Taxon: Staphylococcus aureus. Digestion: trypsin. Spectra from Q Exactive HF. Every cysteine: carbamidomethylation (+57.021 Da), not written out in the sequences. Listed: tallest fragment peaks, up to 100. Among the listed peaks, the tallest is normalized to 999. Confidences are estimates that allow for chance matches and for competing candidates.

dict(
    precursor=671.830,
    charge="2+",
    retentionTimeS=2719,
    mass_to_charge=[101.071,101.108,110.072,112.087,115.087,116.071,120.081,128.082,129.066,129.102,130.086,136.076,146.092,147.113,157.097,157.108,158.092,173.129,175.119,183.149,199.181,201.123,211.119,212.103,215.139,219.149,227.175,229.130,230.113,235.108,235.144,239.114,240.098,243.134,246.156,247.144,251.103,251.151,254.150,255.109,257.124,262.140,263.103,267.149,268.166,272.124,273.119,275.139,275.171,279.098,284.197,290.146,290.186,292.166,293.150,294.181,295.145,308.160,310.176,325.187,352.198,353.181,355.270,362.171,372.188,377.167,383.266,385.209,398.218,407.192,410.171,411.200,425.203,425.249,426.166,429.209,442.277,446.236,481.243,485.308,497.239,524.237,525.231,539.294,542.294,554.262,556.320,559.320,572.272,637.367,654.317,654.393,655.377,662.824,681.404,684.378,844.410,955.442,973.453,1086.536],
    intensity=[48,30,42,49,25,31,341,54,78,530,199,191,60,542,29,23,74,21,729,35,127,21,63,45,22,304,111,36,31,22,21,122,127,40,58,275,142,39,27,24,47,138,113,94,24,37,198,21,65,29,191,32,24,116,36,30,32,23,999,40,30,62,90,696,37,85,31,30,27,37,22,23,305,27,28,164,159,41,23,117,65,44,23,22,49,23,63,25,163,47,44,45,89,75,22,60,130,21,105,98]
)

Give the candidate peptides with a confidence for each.
QQLECQNPVAR
Conf.: very strong, 99%

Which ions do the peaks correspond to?
  175.119 y1+
  442.277 y4+
  844.410 y7+
  240.098 b2-NH3+
  239.114 b2-H2O+
  973.453 y8+
  1086.536 y9+
  662.824 precursor-H2O++
  158.092 y1-NH3+
  556.320 y5+
  353.181 b3-NH3+
  684.378 y6+
  246.156 y2+
  112.087 immonium R-NH3
  101.071 a1+
  257.124 b2+
  229.130 a2+
  352.198 b3-H2O+
  425.249 y4-NH3+
  268.166 internal PVA
  157.108 y1-H2O+
  481.243 b4-H2O+
  539.294 y5-NH3+
  955.442 y8-H2O+

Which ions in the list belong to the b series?
b2.